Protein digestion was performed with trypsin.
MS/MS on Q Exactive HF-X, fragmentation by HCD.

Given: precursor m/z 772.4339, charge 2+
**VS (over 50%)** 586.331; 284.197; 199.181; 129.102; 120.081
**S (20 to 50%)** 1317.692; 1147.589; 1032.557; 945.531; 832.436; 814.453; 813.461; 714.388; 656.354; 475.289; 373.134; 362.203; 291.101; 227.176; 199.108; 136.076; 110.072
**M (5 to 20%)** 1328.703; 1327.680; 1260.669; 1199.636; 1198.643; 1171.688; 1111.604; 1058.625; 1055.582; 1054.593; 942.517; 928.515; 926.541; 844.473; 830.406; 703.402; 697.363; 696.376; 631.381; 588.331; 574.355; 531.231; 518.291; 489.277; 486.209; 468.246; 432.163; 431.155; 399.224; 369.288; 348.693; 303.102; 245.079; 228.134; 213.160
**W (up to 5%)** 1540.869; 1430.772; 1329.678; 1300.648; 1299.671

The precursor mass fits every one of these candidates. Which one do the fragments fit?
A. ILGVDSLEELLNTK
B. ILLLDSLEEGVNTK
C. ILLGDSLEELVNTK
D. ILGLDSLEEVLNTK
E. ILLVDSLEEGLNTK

Candidate D. b and y ions matched in the spectrum: 7 for A, 5 for B, 10 for C, 13 for D and 5 for E.

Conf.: 99%
Fragment ions:
362.203	y3
475.289	y4
574.355	y5
703.402	y6
832.436	y7
945.531	y8
1032.557	y9
1147.589	y10
1260.669	y11
1317.692	y12
1430.772	y13
227.176	b2
284.197	b3
129.102	y1-H2O
1299.671	y12-H2O
199.181	a2
399.224	internal LGLD